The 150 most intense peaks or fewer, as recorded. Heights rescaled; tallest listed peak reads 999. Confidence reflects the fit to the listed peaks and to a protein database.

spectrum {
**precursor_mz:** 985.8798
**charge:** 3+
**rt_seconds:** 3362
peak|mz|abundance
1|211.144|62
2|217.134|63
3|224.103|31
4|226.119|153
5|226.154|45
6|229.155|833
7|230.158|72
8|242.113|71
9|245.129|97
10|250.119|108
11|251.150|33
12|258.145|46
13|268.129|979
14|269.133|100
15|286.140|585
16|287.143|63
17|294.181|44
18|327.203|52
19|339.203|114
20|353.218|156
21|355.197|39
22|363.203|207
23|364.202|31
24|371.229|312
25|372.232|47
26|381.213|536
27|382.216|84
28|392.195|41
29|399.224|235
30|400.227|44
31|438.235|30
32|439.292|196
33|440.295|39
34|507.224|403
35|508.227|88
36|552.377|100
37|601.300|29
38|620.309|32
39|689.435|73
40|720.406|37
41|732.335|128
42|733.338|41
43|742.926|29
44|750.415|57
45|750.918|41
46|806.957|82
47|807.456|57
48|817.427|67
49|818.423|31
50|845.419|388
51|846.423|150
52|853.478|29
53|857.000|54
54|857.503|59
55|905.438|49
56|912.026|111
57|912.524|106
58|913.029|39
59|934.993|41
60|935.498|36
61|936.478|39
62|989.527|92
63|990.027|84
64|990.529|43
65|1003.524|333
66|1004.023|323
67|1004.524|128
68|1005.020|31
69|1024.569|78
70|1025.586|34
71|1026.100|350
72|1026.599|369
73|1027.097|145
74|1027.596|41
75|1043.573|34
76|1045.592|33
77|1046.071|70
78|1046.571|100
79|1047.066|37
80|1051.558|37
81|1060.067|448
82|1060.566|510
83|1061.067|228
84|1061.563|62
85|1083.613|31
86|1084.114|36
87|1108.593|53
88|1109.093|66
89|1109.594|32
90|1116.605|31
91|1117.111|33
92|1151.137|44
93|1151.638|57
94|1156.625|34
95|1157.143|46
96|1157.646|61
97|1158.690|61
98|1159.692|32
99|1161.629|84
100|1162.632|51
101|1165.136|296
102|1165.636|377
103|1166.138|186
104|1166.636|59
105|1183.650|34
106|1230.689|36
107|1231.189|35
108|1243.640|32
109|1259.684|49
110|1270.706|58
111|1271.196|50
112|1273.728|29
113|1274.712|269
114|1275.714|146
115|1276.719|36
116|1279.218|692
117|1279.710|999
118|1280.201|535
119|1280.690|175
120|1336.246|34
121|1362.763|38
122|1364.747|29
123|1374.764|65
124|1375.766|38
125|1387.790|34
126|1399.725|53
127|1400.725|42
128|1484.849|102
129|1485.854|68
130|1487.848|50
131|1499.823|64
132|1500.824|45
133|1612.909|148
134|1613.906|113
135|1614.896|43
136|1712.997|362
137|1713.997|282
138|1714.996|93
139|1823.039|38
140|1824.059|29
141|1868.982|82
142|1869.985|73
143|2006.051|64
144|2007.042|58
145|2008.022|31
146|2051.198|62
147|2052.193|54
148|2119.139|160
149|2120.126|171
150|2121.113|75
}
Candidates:
* SPTIPFFDPQIPKLTDLENLHLPLPL | very high, 99%
Modified residues: none; Theoretical neutral mass: 2954.6157 Da; Precursor mass error: +0.6 ppm; Matched intensity: 55%; Cleavages seen: 15 of 25; Species: Homo sapiens; Residues the ladder does not order: S1-T3, P9-I11, P12-K13, L17-L20, P23-L24, P25-L26
Matched peaks: [(1279.710, "y22^2+ iso1"), (268.129, "b3-18"), (229.155, "y2"), (1279.218, "y22^2+"), (286.140, "b3"), (381.213, "b4-18"), (1280.201, "y22^2+ iso2"), (507.224, "int(PFFD)"), (1026.599, "y18^2+ iso1"), (1712.997, "y15"), (1026.100, "y18^2+"), (371.229, "a4"), (1713.997, "y15 iso1"), (399.224, "b4"), (439.292, "y4"), (226.119, "int(PQ)"), (1027.097, "y18^2+ iso2"), (732.335, "int(PFFDPQ)"), (339.203, "int(PQI)"), (552.377, "y5"), (269.133, "b3-18 iso1"), (245.129, "int(PF)"), (1714.996, "y15 iso2"), (508.227, "int(PFFD) iso1"), (382.216, "b4-18 iso1"), (689.435, "y6"), (230.158, "y2 iso1"), (1374.764, "y12"), (217.134, "int(PF-28)"), (287.143, "b3 iso1"), (2051.198, "y18"), (211.144, "y2-18"), (1158.690, "y10"), (1157.646, "y20^2+ iso1"), (857.503, "y15^2+ iso1"), (1270.706, "y22-17^2+"), (2052.193, "y18 iso1"), (857.000, "y15^2+"), (1271.196, "y22-17^2+ iso1"), (1487.848, "y13"), (905.438, "b8"), (372.232, "a4 iso1"), (258.145, "a3"), (1157.143, "y20^2+"), (226.154, "int(PK)"), (400.227, "b4 iso1"), (392.195, "int(PFF)"), (733.338, "int(PFFDPQ) iso1"), (1027.596, "y18^2+ iso3"), (440.295, "y4 iso1"), (1375.766, "y12 iso1"), (1084.114, "y19^2+ iso1"), (1230.689, "y21^2+"), (1231.189, "y21^2+ iso1"), (251.150, "int(LH)"), (1159.692, "y10 iso1"), (1243.640, "b11"), (1083.613, "y19^2+"), (1273.728, "y11")]

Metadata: Source species: Homo sapiens. The sample: material: breast milk. Peptides were fragmented with HCD.